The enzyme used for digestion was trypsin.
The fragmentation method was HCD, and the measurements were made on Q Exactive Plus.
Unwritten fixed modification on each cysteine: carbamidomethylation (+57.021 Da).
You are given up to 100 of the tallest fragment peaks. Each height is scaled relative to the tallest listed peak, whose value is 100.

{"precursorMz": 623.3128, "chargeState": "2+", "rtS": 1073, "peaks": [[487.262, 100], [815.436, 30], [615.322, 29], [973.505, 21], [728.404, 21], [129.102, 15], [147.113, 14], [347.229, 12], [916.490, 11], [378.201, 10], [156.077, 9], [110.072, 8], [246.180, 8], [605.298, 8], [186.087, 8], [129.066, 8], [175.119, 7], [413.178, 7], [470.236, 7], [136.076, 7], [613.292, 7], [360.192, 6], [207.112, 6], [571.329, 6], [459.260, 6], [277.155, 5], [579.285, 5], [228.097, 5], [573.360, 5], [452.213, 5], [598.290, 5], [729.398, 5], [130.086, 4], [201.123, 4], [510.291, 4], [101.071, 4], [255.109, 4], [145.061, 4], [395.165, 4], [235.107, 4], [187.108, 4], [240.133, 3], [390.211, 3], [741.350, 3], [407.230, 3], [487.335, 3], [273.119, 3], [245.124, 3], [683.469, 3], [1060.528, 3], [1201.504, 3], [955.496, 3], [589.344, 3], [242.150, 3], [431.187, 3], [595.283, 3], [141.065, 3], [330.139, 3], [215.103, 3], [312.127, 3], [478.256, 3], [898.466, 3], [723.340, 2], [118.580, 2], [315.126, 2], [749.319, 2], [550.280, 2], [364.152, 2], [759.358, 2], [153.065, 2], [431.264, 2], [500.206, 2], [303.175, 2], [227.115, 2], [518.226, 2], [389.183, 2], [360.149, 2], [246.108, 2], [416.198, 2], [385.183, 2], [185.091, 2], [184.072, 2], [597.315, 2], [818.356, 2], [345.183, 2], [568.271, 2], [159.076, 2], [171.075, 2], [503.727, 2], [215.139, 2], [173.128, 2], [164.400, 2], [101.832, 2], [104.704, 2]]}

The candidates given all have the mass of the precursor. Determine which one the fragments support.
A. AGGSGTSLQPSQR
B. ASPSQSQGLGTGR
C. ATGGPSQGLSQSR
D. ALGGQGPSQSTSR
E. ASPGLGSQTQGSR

Option A: AGGSGTSLQPSQR. Counting the matched b and y ions gives 17 for A, 3 for B, 2 for C, 2 for D and 2 for E.

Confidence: high
Interpreted peaks:
ion	m/z
y4	487.262
y7	815.436
y5	615.322
y9	973.505
y6	728.404
y8	916.490
b3	186.087
b2	129.066
y1	175.119
b6-H2O	413.178
y4-NH3	470.236
b8-H2O	613.292
y12-NH3(2+)	579.285
int SGT-H2O	228.097
y5-NH3	598.290
int SL	201.123
a2	101.071
b4-H2O	255.109
int GS	145.061
y3	390.211
b9-H2O	741.350
b4	273.119
a4	245.124
y10	1060.528
y9-H2O	955.496
int LQ	242.150
b6	431.187
int GT-H2O	141.065
b5	330.139
b5-H2O	312.127
y9-H2O(2+)	478.256
y8-H2O	898.466
y11-H2O(2+)	550.280
b9	759.358
b7-H2O	500.206
y2	303.175
b7	518.226
int SGT	246.108
int PS	185.091
y5-H2O	597.315
int GT	159.076
int SL-CO	173.128